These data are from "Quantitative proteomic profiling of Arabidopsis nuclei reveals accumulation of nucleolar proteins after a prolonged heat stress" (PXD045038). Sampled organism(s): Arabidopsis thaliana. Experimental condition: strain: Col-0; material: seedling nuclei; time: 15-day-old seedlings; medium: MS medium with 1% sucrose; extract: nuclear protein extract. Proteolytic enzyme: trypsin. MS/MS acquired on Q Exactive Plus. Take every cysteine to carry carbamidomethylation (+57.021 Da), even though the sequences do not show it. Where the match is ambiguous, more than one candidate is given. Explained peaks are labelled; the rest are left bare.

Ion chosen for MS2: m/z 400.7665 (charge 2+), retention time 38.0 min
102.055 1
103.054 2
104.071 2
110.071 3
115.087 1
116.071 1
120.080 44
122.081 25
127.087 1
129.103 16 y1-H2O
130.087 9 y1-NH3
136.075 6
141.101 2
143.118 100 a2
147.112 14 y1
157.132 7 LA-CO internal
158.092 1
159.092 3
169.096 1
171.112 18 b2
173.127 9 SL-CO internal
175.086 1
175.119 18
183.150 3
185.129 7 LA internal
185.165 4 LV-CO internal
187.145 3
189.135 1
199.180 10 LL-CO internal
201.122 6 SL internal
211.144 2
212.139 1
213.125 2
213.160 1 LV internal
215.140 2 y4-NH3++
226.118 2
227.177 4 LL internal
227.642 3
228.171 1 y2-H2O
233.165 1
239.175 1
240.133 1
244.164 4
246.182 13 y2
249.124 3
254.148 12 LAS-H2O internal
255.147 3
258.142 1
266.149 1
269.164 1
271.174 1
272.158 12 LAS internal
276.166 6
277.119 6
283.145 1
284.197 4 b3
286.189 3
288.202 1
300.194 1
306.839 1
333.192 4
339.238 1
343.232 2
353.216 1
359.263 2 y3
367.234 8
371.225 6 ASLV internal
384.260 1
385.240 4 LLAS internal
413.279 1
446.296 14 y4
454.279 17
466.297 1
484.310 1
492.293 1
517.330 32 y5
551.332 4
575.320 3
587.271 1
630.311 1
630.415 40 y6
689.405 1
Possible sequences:
1) GLLASLVK (prob. 0.99)
Modifications: none | Bonds covered: 6 of 7 | Protein match: Metallo-hydrolase/oxidoreductase superfamily protein (T3M22.5, Q9C535) | Residues: 304-311 | Organism: Arabidopsis thaliana | Precursor neutral mass: 799.518 Da